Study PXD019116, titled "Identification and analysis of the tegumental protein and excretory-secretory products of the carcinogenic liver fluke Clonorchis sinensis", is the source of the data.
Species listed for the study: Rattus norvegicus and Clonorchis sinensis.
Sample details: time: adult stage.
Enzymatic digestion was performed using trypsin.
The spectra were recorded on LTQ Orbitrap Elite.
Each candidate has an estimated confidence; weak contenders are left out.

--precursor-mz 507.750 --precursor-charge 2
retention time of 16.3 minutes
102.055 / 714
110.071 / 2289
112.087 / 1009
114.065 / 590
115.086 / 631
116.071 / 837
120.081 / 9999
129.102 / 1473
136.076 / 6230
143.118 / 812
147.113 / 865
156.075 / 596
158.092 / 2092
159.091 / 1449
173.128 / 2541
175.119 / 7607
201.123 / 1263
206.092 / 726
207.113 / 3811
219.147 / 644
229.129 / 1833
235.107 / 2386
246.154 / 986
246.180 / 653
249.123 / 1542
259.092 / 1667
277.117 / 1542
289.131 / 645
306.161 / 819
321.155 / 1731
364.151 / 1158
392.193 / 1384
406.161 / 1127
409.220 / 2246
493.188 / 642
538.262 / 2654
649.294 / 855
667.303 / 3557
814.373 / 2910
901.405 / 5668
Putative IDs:
* ISFEEYAR [0.99]
Cleavages seen: 7 of 7
Observed mass: 1013.485 Da
Order not fixed by the main ion series: none
Assigned peaks:
102.06,imm E
112.09,imm R-NH3
120.08,imm F
136.08,imm Y
158.09,y(1)-NH3
173.13,a(2)
175.12,y(1)
201.12,b(2)
207.11,internal SF-CO
229.13,y(2)-NH3
235.11,internal SF
246.15,y(2)
249.12,internal FE-CO
259.09,internal EE
277.12,internal FE
364.15,internal SFE
392.19,y(3)-NH3
406.16,internal FEE
409.22,y(3)
538.26,y(4)
649.29,y(5)-H2O
667.30,y(5)
814.37,y(6)
901.41,y(7)